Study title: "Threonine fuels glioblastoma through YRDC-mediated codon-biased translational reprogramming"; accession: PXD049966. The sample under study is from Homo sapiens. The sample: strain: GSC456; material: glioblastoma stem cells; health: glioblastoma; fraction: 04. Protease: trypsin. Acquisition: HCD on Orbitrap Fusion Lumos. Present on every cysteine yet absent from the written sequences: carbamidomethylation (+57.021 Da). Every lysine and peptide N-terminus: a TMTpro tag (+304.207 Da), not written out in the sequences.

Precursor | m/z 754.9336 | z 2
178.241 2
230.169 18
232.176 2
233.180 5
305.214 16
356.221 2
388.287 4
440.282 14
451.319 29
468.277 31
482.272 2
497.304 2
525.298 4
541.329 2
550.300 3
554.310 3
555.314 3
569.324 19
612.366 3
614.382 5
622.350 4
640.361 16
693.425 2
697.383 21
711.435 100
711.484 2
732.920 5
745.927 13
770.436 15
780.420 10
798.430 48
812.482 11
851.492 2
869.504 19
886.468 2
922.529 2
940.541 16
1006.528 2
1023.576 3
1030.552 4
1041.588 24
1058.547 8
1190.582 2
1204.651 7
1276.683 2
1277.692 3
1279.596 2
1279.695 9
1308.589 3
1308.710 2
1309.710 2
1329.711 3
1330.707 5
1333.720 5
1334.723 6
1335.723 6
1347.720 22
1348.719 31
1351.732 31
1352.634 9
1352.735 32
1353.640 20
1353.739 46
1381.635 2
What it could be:
* YTAGTPYK, probability 0.99
Formula: C58[13C]14H111N11[15N]4O19
Theoretical neutral mass: 1507.8532 Da
Error: -0.3 ppm
Bonds covered: 7 of 7
From protein: Protein FAM168A (FAM168A, Q92567)
Measured neutral mass: 1507.853 Da
Peak identities: 451.319 (y1+); 614.382 (y2+); 711.435 (y3+); 812.482 (y4+); 869.504 (y5+); 940.541 (y6+); 1041.588 (y7+); 468.277 (b1+); 569.324 (b2+); 640.361 (b3+); 697.383 (b4+); 798.430 (b5+); 1058.547 (b7+); 693.425 (y3-H2O+); 851.492 (y5-H2O+); 922.529 (y6-H2O+); 1023.576 (y7-H2O+); 622.350 (b3-H2O+); 780.420 (b5-H2O+); 440.282 (a1+); 541.329 (a2+); 612.366 (a3+); 770.436 (a5+); 1030.552 (a7+); 745.927 (precursor-H2O++); 305.214 (cleaved tag)